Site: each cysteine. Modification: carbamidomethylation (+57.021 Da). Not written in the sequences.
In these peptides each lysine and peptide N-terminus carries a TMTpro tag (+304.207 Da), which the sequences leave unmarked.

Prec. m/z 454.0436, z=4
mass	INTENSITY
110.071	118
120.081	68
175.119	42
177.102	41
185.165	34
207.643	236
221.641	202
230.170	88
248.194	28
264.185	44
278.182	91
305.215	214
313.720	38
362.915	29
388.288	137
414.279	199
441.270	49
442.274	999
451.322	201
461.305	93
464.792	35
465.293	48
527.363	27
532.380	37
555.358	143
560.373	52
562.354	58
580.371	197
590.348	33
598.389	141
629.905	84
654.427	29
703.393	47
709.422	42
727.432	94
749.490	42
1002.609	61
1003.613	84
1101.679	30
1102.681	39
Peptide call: HIVKEFK - 99%
Mods: only the fixed ones
Calculated mass: 1812.1443 Da
Error: +0.5 ppm
Bond coverage: 6 of 6
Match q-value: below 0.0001
Residues the ladder does not order: none
Annotated peaks:
y(1)+: 451.32
y(2)+: 598.39
y(3)+: 727.43
y(4)++: 580.37
y(5)++: 629.91
b(1)+: 442.27
b(1)++: 221.64
b(2)+: 555.36
b(2)++: 278.18
b(3)+: 654.43
b(4)+++: 362.92
y(3)-H2O+: 709.42
a(1)+: 414.28
a(2)+: 527.36
int VK: 532.38
int KE: 562.35
Imm-H: 110.07
Imm-F: 120.08
tag ion: 305.22

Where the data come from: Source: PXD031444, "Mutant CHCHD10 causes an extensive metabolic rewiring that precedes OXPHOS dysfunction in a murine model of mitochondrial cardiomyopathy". The analysed material came from Mus musculus. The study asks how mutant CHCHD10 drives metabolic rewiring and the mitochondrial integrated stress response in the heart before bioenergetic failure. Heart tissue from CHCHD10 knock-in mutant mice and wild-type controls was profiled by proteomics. Sample conditions: material: heart. Digestion protease: trypsin. The peptide ions were fragmented by HCD; the mass spectrometer was Orbitrap Fusion Lumos.